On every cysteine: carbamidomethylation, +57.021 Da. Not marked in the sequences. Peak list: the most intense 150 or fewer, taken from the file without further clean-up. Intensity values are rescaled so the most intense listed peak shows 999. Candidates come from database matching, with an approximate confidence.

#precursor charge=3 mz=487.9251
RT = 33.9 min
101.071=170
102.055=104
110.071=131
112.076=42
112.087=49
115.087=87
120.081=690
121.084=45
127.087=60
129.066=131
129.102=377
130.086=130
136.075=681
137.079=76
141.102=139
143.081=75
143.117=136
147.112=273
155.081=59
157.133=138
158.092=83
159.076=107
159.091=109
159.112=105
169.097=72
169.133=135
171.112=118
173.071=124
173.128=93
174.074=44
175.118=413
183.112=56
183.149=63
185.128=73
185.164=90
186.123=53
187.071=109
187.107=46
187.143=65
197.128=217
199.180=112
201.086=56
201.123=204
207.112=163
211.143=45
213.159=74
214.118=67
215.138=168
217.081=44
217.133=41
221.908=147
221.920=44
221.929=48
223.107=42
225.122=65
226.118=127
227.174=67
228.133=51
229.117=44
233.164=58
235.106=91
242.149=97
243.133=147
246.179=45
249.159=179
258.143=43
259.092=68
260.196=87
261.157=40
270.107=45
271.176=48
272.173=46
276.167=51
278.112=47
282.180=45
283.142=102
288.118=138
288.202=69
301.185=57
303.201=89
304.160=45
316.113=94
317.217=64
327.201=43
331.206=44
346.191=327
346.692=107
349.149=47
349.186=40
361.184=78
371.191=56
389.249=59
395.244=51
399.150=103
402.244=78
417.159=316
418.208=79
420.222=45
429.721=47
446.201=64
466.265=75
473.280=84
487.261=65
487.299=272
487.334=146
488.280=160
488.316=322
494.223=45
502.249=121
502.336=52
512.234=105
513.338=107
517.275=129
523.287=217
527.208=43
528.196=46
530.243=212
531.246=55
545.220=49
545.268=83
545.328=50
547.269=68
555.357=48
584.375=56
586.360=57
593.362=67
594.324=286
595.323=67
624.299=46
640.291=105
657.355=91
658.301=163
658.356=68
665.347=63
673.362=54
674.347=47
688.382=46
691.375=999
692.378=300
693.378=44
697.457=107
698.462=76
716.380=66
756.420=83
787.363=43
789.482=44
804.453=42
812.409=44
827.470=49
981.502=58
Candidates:
1) TGEEIQIPAGYGVK (99%)
Mods: none; Calculated monoisotopic mass: 1460.7511 Da; Precursor error: +1.6 ppm; Share of listed intensity explained: 40%; Neutral mass: 1460.753 Da; Order not fixed by the main ion series: T1-G2
Annotation:
101.071  imm(Q)
102.055  imm(E)
129.102  y1-H2O
130.086  y1-NH3
136.075  imm(Y)
137.079  imm(Y) iso1
147.112  y1
159.076  b2
225.122  y4-NH3²⁺
226.118  internal PAG
246.179  y2
270.107  b3-H2O
278.112  internal GYG
282.180  internal IPA
288.118  b3
303.201  y3
316.113  internal GEE
346.191  y7²⁺
346.692  y7²⁺ iso1
349.149  internal AGYG
371.191  internal EIQ
399.150  b4-H2O
417.159  b4
446.201  internal PAGYG
466.265  y4
502.249  a5
512.234  b5-H2O
523.287  y5
530.243  b5
531.246  b5 iso1
545.268  internal PAGYGV
594.324  y6
595.323  y6 iso1
640.291  b6-H2O
658.301  b6
674.347  y7-NH3
691.375  y7
692.378  y7 iso1
693.378  y7 iso2
804.453  y8

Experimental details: Conditions of this sample: organism: Homo sapiens; material: ancient dental calculus; protein fraction: insoluble (GuHCl). Proteins were digested with trypsin.